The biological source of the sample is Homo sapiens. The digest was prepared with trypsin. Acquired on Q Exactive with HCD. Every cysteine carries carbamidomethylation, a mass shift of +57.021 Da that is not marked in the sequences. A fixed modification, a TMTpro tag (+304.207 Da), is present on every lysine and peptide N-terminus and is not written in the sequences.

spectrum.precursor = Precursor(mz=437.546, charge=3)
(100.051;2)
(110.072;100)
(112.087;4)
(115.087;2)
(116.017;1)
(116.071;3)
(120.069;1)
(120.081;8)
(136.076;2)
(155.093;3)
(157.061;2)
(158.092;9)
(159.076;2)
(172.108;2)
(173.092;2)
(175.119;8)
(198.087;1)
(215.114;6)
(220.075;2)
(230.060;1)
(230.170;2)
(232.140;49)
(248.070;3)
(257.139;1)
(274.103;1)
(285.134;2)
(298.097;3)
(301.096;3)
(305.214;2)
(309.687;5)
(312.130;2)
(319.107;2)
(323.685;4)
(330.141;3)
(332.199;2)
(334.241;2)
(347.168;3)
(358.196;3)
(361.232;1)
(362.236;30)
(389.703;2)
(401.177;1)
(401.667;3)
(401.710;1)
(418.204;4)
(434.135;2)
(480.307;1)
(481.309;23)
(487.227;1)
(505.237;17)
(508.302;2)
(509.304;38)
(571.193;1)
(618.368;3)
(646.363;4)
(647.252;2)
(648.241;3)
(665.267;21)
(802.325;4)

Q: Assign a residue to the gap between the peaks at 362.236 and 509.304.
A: The residue matching the gap of 147.068 is phenylalanine (F), residue mass 147.068.

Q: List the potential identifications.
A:
#1 GFHCSADGR 99%

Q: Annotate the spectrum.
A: 110.07 = imm. H, 232.14 = y2, 509.30 = b2, 362.24 = b1, 481.31 = a2, 665.27 = y6, 505.24 = y5, 158.09 = y1-NH3, 120.08 = imm. F, 175.12 = y1, 215.11 = y2-NH3, 112.09 = imm. R-NH3, 802.33 = y7, 646.36 = b3, 418.20 = y4, 323.69 = b3^2, 401.67 = y7^2, 618.37 = a3, 347.17 = y3, 330.14 = y3-NH3, 648.24 = y6-NH3, 248.07 = CS internal, 301.10 = CSA-H2O internal, 298.10 = HC internal, 305.21 = whole tag, 647.25 = y6-H2O, 285.13 = FH internal, 220.08 = CS-CO internal, 334.24 = a1, 319.11 = CSA internal, 159.08 = SA internal, 434.14 = CSAD internal, 257.14 = FH-CO internal, 401.18 = y4-NH3, 487.23 = y5-H2O, 230.06 = CS-H2O internal, 274.10 = SAD internal